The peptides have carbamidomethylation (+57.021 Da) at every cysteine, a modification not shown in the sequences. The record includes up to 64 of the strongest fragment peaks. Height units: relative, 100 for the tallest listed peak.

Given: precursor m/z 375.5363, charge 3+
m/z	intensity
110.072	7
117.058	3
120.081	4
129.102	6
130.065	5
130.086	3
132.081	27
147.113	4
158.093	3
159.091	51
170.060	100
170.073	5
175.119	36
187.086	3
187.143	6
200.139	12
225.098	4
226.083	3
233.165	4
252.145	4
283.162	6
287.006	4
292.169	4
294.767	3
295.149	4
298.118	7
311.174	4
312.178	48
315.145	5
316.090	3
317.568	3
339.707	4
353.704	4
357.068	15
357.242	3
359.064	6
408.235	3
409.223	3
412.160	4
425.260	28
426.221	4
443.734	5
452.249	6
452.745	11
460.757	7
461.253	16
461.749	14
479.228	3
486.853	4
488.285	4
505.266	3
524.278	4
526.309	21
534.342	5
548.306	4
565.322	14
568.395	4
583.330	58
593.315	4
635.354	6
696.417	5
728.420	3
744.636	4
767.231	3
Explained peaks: 175.119 is y1 +R; 312.178 is y2 +H; 425.260 is y3 +L; 526.309 is y4 +T; 583.330 is y5 +G; 292.169 is y5^2+; 696.417 is y6 +L; 315.145 is b2 +WQ; 158.093 is y1-NH3; 295.149 is y2-NH3; 408.235 is y3-NH3; 565.322 is y5-H2O; 283.162 is y5-H2O^2+; 339.707 is y6-H2O^2+; 460.757 is y8-H2O^2+; 461.253 is y8-NH3^2+; 298.118 is b2-NH3; 412.160 is b3-NH3; 110.072 is imm. H; 159.091 is imm. W
Candidate: WQNLGTLHR, probability 99%
PTMs: none; Calculated monoisotopic mass: 1123.5887 Da; Precursor mass error: -1.4 ppm; Matched intensity: 50%; Protein match: Putative protein-lysine deacylase ABHD14B (ABHD14B, Q96IU4); Location: 48-56; Organism: Homo sapiens

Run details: The sample under study is from Homo sapiens. MS/MS fragmentation: HCD.